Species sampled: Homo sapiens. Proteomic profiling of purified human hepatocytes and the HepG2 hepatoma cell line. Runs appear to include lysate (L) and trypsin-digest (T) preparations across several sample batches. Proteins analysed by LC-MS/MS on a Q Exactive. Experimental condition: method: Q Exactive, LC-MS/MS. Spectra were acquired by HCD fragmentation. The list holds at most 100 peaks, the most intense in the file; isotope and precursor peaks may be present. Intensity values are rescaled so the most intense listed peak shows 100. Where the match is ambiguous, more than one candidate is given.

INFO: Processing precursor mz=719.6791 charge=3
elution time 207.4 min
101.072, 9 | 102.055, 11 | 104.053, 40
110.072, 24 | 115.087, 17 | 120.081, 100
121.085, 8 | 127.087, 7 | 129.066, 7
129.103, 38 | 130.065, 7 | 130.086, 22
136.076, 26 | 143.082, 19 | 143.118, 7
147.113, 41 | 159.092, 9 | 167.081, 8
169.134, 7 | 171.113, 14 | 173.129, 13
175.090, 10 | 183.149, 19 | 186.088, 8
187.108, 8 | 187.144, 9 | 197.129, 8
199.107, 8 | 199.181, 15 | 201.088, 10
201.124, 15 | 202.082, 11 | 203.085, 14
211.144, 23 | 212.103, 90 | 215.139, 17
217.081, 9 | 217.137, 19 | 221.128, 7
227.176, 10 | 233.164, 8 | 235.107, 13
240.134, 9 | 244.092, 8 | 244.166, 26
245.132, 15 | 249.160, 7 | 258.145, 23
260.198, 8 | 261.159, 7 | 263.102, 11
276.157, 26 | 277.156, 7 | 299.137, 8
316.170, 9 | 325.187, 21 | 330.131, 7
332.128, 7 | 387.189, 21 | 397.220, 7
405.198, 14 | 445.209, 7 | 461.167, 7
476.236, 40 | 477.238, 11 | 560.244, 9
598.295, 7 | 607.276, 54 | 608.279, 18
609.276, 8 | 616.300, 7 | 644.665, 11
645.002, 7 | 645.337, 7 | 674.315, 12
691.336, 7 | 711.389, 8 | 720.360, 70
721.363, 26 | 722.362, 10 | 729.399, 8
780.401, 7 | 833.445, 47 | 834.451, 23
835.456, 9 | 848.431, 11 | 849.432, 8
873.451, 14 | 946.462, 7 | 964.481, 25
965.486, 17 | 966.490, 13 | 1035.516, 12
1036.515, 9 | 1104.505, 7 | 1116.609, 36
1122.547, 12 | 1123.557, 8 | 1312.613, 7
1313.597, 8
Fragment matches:
147.113	y1 +K
276.157	y2 +E
405.198	y3 +E
476.236	y4 +A
607.276	y5 +M
833.445	y7 +LI
964.481	y8 +M
1035.516	y9 +A
1122.547	y10 +S
143.082	b2 +AA
691.336	b7
129.103	y1-H2O
130.086	y1-NH3
258.145	y2-H2O
387.189	y3-H2O
560.244	b6-H2O
674.315	b7-NH3
1104.505	b12-H2O
115.087	a2
244.092	int(DGA)
316.170	int(AML)
330.131	int(AEE)
332.128	int(MAE)
445.209	int(IMAE)
461.167	int(MAEE)
477.238	int(FLTD)
102.055	imm. E
104.053	imm. M
120.081	imm. F
121.085	imm. F isotope
608.279	y5 isotope
834.451	y7 isotope
835.456	y7 2nd isotope
965.486	y8 isotope
966.490	y8 2nd isotope
1036.515	y9 isotope
1123.557	y10 isotope
Proposed peptides:
1) AANSSFLTDGASAMLIMAEEK: 99%
Elemental formula: C91H149N23O33S2; Matched intensity: 47%; Bonds covered: 11 of 20; Protein match: Trifunctional enzyme subunit beta, mitochondrial (HADHB, P55084); Protein positions: 305-325; Species: Homo sapiens; Order not shown by the fragments: N3-L7, T8-A11